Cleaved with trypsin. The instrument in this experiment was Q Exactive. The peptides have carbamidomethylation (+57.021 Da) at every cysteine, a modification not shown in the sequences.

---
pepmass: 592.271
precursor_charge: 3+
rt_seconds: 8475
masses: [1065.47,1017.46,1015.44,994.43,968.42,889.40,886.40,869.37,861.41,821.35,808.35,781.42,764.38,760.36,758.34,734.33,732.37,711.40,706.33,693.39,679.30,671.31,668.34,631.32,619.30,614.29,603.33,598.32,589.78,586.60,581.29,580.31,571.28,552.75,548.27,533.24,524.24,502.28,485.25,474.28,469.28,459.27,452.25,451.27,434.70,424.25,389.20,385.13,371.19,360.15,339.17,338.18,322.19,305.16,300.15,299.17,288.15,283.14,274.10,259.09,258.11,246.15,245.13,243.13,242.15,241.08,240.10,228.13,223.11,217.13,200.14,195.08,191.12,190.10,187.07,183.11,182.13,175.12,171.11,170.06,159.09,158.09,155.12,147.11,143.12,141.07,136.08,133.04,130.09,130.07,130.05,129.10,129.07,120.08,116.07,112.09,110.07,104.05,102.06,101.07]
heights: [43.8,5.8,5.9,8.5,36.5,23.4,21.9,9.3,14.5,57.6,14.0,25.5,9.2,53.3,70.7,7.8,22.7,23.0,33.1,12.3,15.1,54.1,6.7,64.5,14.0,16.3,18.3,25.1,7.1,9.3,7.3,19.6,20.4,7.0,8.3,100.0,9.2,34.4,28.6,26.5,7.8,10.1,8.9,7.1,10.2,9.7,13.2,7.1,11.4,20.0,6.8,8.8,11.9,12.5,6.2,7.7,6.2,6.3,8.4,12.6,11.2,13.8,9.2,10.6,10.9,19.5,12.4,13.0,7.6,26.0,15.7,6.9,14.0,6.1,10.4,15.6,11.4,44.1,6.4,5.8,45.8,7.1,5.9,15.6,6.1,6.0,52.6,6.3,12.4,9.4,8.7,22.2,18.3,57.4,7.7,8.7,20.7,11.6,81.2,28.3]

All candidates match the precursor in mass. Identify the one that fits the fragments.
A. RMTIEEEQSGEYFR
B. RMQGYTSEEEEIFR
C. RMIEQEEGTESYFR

The answer is A, RMTIEEEQSGEYFR. b and y ions matched to peaks: 17 for A, 3 for B and 5 for C.

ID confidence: probable, 90%
Fragment matches: 101.07 is immonium Q; 102.06 is immonium E; 104.05 is immonium M; 112.09 is immonium R-NH3; 120.08 is immonium F; 136.08 is immonium Y; 158.09 is y(1)-NH3; 175.12 is y(1); 243.13 is y(3) 2+; 274.10 is SGE internal; 288.15 is b(2); 305.16 is y(2)-NH3; 322.19 is y(2); 389.20 is b(3); 434.70 is y(7)-H2O 2+; 474.28 is a(4); 485.25 is y(3); 502.28 is b(4); 552.75 is b(9) 2+; 603.33 is a(5); 614.29 is y(4); 631.32 is b(5); 671.31 is y(5); 732.37 is a(6); 758.34 is y(6); 760.36 is b(6); 861.41 is a(7); 869.37 is y(7)-NH3; 886.40 is y(7); 889.40 is b(7); 1015.44 is y(8); 1017.46 is b(8)
Another precursor seems to contribute: QVAGIELPFDSCNVAR/3 at m/z 592.63, with 228.13 is b(2); 246.15 is y(2); 299.17 is b(3); 459.27 is y(4); 469.28 is b(5); 598.32 is b(6); 619.30 is y(5); 706.33 is y(6); 711.40 is b(7); 821.35 is y(7); 968.42 is y(8); 1065.47 is y(9)